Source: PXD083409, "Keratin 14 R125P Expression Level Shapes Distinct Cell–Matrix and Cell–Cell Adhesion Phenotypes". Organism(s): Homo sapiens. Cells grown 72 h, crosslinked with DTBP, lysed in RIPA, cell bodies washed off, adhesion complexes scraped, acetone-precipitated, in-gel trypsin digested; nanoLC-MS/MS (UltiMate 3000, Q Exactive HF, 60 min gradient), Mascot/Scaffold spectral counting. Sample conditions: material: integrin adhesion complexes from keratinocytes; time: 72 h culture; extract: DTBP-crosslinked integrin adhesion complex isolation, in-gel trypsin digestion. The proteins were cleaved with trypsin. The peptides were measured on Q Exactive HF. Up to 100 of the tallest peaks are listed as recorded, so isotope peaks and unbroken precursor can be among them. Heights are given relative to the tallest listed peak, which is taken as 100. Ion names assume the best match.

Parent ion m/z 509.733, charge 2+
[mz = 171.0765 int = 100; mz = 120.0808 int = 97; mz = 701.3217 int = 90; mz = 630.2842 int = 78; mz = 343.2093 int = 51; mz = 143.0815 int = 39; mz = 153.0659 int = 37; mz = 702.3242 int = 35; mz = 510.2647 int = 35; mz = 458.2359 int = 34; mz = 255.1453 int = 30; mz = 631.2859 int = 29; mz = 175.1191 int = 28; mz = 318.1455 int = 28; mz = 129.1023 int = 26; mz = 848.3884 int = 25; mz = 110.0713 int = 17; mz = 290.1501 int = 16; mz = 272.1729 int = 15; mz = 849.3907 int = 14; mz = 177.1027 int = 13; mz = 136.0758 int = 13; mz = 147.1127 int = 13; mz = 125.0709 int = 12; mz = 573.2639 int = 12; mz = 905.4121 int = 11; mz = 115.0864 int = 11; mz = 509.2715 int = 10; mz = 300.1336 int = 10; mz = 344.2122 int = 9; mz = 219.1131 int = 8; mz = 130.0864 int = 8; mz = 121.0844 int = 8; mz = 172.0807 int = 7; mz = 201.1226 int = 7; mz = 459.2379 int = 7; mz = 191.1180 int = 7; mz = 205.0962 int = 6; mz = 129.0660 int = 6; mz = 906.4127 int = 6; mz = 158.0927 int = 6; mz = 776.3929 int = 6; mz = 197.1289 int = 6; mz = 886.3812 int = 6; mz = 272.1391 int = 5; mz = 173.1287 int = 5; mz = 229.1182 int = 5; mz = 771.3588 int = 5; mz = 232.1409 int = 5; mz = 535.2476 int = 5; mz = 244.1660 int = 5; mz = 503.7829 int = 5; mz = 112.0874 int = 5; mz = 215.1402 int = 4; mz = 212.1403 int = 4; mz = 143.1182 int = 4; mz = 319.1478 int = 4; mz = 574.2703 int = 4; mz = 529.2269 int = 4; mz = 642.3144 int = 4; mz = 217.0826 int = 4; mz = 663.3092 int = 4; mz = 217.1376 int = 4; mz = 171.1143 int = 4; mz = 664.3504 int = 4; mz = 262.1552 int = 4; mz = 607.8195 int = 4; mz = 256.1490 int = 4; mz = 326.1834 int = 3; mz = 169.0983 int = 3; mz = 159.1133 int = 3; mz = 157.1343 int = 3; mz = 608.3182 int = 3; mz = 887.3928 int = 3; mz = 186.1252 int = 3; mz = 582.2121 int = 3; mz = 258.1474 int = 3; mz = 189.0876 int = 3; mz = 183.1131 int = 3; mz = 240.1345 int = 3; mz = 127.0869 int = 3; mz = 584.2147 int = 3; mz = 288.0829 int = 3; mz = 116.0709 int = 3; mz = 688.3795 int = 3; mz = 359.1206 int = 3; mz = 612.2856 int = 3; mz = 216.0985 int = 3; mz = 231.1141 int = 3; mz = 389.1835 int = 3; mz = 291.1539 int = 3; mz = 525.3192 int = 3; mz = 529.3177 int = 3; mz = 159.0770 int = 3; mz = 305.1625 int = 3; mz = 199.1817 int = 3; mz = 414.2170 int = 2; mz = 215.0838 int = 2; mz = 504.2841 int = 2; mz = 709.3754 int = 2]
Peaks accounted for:
| m/z | ion |
|---|---|
| 175.1191 | y1 +R |
| 262.1552 | y2 +S |
| 630.2842 | y5 +C(+57.02)HA |
| 701.3217 | y6 +A |
| 318.1455 | b3 +M(+15.99)IG |
| 389.1835 | b4 +A |
| 158.0927 | y1-NH3 |
| 197.1289 | b2-CH4SO |
| 300.1336 | b3-H2O |
| 290.1501 | a3 |
| 110.0713 | Imm-H |
| 112.0874 | Imm-R-NH3 |
| 291.1539 | a3 M+1 |
| 319.1478 | b3 M+1 |
| 631.2859 | y5 M+1 |
| 702.3242 | y6 M+1 |
Candidate peptides:
  M(+15.99)IGAC(+57.02)HASR | 0.75